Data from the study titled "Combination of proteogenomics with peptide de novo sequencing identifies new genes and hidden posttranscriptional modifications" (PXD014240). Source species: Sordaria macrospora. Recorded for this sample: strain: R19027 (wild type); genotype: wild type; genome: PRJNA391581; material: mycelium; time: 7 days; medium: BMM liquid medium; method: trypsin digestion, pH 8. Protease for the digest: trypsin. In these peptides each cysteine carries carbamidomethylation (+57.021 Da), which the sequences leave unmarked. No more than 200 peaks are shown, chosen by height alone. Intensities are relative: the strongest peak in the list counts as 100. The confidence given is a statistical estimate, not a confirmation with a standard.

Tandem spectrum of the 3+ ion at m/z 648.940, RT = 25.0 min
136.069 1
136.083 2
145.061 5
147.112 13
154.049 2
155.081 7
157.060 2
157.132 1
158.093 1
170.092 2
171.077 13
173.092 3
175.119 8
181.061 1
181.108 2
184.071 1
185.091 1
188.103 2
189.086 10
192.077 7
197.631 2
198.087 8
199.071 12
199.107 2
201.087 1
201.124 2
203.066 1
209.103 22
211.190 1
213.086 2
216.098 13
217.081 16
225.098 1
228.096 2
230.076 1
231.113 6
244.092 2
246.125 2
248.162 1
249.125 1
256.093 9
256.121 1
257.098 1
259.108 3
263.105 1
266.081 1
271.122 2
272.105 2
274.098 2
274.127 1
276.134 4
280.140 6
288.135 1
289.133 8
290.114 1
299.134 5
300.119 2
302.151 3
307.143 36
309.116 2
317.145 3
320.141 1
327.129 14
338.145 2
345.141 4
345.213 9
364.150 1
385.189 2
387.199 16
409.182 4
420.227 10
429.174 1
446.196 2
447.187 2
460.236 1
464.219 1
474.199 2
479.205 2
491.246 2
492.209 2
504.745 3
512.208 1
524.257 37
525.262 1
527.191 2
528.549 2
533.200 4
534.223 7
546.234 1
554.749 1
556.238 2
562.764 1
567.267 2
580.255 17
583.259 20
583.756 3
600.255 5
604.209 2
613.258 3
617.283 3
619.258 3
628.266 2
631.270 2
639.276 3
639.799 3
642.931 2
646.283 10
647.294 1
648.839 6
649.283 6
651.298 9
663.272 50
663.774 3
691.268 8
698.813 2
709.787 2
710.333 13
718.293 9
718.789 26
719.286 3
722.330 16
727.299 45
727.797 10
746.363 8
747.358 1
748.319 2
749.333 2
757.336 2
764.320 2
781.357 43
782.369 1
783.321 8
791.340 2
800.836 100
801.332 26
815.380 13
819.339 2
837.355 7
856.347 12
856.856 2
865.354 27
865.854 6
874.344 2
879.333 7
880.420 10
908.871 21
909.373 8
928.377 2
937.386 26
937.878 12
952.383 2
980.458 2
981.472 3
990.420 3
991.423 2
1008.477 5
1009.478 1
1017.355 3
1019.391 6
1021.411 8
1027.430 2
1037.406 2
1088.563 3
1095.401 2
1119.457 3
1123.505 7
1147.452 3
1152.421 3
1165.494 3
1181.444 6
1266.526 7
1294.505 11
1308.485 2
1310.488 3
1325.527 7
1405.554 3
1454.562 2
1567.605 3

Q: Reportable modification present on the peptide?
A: Modifications to report: none.

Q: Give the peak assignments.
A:
GS internal: 145.061
y1: 147.112
a3: 188.103
SE-CO internal: 189.086
b3-H2O: 198.087
SE-H2O internal: 199.071
b3: 216.098
SE internal: 217.081
FQ internal: 276.134
y2-H2O: 289.133
y2-NH3: 290.114
y2: 307.143
a4: 317.145
b4-H2O: 327.129
b4: 345.141
SEF internal: 364.150
y3: 420.227
b5-H2O: 474.199
b5: 492.209
y9-NH3^2+: 546.234
y9^2+: 554.749
y4: 580.255
y10^2+: 583.259
y10^2+ M+1: 583.756
precursor-H2O^3+: 642.931
y5: 651.298
y11^2+: 663.272
y11^2+ M+1: 663.774
y12-H2O^2+: 718.293
y12-NH3^2+: 718.789
y12-NH3^2+ M+1: 719.286
y6: 722.330
y12^2+: 727.299
y12^2+ M+1: 727.797
y13^2+: 800.836
y13^2+ M+1: 801.332
y7-H2O: 819.339
y7: 837.355
y14-H2O^2+: 856.347
y14-H2O^2+ M+1: 856.856
y14^2+: 865.354
y14^2+ M+1: 865.854
y15^2+: 908.871
y15^2+ M+1: 909.373
y16-H2O^2+: 928.377
y16^2+: 937.386
y8: 952.383
y10: 1165.494
b12: 1294.505
y11: 1325.527

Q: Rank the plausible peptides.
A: AGSEFQCGRDDAACLCK
Probability: 99%
Alternative assignments: none